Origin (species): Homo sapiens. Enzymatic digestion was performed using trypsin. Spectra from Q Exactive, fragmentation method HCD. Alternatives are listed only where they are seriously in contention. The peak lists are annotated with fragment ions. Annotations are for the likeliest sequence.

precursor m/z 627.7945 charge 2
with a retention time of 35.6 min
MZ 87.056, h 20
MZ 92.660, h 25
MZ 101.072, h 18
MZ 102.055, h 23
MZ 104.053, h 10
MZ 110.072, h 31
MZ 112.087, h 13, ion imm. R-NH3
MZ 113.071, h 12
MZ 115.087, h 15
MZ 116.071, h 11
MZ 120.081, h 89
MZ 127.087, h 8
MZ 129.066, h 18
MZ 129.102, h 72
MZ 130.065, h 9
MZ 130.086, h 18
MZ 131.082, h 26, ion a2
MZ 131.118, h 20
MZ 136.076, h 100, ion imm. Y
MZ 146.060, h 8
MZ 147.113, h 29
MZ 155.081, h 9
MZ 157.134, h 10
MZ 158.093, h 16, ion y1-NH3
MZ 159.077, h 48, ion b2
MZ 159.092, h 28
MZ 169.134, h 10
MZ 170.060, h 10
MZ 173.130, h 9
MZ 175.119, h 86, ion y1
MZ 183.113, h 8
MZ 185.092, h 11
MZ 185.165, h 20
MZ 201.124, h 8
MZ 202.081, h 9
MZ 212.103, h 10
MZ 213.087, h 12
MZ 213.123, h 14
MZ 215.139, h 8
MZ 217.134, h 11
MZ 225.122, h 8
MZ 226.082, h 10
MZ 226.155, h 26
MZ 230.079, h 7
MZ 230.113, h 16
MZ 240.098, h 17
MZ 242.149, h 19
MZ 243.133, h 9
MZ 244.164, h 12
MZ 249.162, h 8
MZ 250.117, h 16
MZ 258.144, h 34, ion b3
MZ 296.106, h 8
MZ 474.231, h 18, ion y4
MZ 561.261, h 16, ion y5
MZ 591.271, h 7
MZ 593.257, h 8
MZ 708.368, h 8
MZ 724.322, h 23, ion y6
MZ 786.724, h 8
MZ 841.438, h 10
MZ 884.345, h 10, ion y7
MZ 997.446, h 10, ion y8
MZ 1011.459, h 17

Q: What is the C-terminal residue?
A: R = arginine.

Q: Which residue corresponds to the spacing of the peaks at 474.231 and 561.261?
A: With a residue mass of 87.032, serine (S) matches the gap of 87.030.

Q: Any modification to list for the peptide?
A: Yes. Modification(s): carbamidomethylation on C5.

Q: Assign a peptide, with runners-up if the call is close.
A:
#1 SAVLC[Carbamidomethyl]YSPSDR - very strong

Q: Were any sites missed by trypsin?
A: Zero missed sites.

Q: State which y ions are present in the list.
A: y1, y4, y5, y6, y7 and y8.